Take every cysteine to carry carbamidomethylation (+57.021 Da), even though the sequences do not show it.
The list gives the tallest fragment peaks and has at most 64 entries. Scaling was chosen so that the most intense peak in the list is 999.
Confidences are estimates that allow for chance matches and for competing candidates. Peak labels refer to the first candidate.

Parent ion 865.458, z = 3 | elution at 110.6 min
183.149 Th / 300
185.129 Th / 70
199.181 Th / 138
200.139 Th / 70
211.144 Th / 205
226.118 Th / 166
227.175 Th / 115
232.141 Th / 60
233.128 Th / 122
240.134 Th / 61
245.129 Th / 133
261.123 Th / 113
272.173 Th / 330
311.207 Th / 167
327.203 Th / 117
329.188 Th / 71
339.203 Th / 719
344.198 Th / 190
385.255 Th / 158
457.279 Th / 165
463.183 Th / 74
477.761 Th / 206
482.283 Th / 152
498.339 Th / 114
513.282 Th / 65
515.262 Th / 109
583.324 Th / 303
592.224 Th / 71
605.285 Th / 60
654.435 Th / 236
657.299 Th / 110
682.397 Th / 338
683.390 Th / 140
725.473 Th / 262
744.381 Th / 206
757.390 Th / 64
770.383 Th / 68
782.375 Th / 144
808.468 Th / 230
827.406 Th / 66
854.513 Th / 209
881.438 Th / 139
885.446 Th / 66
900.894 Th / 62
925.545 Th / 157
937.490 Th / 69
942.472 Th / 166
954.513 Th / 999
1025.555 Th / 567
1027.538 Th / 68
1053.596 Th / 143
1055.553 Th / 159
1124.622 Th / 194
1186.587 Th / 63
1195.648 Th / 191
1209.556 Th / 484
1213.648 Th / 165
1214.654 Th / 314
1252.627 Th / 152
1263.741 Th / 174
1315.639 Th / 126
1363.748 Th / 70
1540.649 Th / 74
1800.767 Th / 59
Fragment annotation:
- 232.141: y2 +GR
- 482.283: y4 +IH
- 744.381: y6 +FD
- 954.513: y8 +PL
- 477.761: y8++
- 1025.555: y9 +A
- 513.282: y9++
- 1124.622: y10 +V
- 1195.648: y11 +A
- 1363.748: y13 +PA
- 515.262: b5
- 827.406: b9
- 937.490: y8-NH3
- 226.118: int. GPA
- 240.134: int. PAA
- 339.203: int. PAAV
Top candidate: WTGGIGPSALSFGPAAVAPLFDIHGR
Estimated confidence: 0.90
Alternatives: n/a
Molecular formula: C121H180N32O32 | Theoretical neutral mass: 2593.3441 Da | Matched intensity: 34% | Observed mass: 2593.352 Da | Order taken from the database: W1-I5, G6-A9, L10-G13, P14-A15, P19-L20, F21-D22, I23-H24, G25-R26

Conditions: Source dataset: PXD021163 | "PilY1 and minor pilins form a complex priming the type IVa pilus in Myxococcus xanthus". Species: Myxococcus xanthus DK 1622. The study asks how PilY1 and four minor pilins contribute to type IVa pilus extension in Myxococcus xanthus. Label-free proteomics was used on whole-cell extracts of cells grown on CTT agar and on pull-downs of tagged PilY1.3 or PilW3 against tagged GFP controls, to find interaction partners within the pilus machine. Sample conditions: strain: DK1622 derivative. Digestion of the proteins employed trypsin. The instrument used was Q Exactive.